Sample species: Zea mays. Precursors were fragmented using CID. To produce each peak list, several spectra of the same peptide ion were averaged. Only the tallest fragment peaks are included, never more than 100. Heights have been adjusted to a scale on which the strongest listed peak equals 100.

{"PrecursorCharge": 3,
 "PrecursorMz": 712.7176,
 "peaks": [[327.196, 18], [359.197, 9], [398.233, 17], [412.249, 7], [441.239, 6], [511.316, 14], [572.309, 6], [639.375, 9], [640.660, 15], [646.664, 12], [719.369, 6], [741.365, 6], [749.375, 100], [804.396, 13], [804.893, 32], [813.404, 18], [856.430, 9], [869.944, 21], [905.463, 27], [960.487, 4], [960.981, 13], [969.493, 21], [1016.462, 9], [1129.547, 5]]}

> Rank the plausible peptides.
  VVQALQPGTLLC(cam)HFNVPSR (0.99)

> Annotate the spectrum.
y3 +PSR = 359.197, y5 +NV = 572.309, y6 +F = 719.369, y7 +H = 856.430, y8 +C(cam) = 1016.462, y9 +L = 1129.547, y13^2+ = 749.375, y14^2+ +Q = 813.404, y15^2+ +L = 869.944, y16^2+ +A = 905.463, y17^2+ +Q = 969.493, y17^3+ = 646.664, b3 +VVQ = 327.196, b4 +A = 398.233, b5 +L = 511.316, b6 +Q = 639.375, y4-17 = 441.239, y14-18^2+ = 804.396, y14-17^2+ = 804.893, y17-18^2+ = 960.487, y17-17^2+ = 960.981, internal VQAL = 412.249